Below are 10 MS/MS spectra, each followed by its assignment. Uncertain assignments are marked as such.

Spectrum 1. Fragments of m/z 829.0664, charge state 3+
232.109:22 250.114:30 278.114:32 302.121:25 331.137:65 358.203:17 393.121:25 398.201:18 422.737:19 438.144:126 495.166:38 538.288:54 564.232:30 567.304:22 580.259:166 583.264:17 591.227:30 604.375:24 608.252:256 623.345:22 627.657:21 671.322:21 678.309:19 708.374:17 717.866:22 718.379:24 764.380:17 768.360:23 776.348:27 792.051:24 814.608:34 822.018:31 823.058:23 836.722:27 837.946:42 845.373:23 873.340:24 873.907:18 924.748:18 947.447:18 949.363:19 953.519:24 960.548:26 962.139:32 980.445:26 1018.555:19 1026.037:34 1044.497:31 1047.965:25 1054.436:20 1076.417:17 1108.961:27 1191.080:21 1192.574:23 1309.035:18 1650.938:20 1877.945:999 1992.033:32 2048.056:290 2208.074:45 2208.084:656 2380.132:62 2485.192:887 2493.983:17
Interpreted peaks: 960.548 [y8], 278.114 [b2 +NY], 438.144 [b3 +C[Carbamidomethyl]], 495.166 [b4 +G], 608.252 [b5 +L], 1054.436 [b9], 591.227 [b5-NH3], 580.259 [a5], 823.058 [prec-NH3+++]
Best match: NYC[Carbamidomethyl]GLPGEYWLGNDKISQLTR isolated at M+1 (confidence 40%)

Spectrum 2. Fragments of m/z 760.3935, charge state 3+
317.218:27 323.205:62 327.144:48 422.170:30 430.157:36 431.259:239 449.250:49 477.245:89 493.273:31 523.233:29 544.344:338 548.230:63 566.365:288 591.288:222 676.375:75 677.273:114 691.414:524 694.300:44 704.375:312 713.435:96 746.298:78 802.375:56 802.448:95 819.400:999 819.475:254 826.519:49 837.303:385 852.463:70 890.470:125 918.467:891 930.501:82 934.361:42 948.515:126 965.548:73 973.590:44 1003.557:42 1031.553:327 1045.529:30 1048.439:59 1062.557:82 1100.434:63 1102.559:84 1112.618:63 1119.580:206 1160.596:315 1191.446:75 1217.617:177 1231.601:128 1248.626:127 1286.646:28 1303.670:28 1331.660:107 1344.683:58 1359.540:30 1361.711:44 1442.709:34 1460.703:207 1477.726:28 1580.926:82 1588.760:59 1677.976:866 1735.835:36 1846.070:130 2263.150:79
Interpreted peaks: no ion series assigned
Best match: none found

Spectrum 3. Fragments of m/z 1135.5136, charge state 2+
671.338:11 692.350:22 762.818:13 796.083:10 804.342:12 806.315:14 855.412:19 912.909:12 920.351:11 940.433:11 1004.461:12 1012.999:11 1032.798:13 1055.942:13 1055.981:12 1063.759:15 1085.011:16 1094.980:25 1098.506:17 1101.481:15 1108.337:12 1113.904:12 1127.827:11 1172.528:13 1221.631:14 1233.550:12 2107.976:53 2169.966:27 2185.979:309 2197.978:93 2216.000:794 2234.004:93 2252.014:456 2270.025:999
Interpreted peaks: no ion series assigned
Best match: unidentified

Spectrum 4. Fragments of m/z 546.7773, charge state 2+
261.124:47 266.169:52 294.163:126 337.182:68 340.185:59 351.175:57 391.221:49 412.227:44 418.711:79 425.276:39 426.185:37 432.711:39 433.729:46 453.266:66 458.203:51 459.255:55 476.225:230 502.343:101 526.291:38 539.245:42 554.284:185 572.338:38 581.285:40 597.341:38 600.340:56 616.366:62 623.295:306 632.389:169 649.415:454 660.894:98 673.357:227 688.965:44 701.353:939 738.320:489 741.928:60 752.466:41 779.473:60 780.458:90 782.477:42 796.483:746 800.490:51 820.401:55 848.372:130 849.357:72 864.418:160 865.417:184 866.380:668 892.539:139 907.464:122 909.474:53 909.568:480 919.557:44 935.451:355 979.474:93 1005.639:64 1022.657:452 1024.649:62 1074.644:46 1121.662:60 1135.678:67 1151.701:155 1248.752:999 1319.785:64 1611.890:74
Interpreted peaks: no ion series assigned
Best match: none found

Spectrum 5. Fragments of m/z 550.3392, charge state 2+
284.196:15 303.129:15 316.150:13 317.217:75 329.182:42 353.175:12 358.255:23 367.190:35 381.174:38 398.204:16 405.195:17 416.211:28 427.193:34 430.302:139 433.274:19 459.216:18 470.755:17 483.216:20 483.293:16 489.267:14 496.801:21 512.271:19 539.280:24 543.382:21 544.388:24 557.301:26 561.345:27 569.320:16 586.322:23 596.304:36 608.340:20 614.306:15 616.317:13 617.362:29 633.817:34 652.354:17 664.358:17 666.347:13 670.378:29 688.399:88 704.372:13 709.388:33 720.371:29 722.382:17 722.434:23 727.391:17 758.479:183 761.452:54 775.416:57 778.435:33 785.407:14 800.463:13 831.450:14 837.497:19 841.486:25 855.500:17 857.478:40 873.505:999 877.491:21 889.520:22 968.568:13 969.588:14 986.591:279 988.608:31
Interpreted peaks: no ion series assigned
Best match: unknown

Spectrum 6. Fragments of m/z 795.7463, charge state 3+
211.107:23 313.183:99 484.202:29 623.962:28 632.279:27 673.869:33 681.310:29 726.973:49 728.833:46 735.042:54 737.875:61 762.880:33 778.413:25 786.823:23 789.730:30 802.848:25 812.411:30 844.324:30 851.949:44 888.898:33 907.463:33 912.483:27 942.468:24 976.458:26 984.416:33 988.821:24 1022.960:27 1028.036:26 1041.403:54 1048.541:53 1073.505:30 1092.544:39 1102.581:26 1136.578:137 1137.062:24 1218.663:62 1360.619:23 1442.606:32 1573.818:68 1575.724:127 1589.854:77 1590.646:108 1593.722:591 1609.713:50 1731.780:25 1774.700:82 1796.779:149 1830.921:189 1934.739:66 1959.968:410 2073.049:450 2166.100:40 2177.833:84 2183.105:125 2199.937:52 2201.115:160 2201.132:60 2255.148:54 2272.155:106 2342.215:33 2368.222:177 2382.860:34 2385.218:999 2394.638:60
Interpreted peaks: no ion series assigned
Best match: no confident match

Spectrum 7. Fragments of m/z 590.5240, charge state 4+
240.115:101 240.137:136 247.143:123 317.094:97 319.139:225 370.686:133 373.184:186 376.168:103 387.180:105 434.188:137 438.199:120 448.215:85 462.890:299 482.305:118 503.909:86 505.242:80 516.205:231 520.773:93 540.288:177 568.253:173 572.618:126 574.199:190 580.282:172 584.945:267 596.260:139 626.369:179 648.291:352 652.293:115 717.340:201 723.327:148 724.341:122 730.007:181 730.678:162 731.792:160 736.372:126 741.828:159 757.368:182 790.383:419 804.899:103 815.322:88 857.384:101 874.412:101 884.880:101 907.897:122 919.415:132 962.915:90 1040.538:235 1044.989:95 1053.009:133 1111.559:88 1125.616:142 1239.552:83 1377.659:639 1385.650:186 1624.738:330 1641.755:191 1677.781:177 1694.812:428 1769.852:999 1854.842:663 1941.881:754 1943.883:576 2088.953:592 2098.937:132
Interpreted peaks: no ion series assigned
Best match: unassigned

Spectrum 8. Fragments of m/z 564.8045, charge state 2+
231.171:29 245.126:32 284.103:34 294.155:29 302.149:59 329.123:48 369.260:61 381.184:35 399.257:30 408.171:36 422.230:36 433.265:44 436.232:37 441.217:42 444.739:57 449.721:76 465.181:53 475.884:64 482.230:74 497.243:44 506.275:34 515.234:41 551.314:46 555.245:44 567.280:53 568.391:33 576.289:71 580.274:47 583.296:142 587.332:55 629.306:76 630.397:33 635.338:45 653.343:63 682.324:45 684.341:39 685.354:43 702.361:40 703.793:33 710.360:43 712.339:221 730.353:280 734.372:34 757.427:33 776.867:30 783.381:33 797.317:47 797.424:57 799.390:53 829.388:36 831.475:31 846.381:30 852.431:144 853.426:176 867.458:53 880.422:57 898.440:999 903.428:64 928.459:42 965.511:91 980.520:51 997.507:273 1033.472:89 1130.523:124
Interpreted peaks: no ion series assigned
Best match: no peptide assigned

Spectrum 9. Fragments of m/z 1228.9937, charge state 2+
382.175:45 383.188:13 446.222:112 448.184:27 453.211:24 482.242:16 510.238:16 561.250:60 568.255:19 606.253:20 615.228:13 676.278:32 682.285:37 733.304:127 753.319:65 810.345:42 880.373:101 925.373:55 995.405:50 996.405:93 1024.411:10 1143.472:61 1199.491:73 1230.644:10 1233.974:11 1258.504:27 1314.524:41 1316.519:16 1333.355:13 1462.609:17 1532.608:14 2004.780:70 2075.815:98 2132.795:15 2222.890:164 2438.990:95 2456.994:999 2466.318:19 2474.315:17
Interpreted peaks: no ion series assigned
Best match: no reliable match

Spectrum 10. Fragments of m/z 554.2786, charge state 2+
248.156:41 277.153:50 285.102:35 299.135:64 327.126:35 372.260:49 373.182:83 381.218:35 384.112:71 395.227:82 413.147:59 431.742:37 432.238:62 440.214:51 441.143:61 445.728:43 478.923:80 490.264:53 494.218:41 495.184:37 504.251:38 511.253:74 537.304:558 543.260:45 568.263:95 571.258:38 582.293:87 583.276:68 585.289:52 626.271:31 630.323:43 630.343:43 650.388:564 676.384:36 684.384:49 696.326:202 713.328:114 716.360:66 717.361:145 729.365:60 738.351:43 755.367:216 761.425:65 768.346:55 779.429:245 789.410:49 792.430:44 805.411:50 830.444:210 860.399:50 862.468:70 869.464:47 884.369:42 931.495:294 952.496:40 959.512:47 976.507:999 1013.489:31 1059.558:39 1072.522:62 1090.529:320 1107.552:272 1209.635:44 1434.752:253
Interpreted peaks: 537.304 [y4], 650.388 [y5 +L], 327.126 [b3 +NDP], 571.258 [b5 +ML], 441.143 [b4-NH3], 299.135 [a3], 543.260 [a5], 1107.552 [prec]
Best match: NDPMLLYNK (confidence 25%)

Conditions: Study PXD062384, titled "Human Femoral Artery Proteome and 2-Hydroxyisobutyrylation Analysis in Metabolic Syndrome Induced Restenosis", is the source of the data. Sample organism: Homo sapiens. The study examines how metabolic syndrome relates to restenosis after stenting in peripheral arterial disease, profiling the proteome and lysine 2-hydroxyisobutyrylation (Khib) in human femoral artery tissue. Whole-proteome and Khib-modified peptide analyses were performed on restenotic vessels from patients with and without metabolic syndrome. Tissue ground in liquid nitrogen, lysed in Triton X-100 buffer with protease inhibitors, acetone precipitated, trypsin digested, reduced and alkylated, desalted on Strata X SPE; Khib peptide enrichment for the modification analysis; timsTOF Pro LC-MS/MS. Protease used: trypsin. The measurements were made on timsTOF Pro. Fragment m/z values are singly charged equivalents where a charge could be assigned, and as recorded otherwise.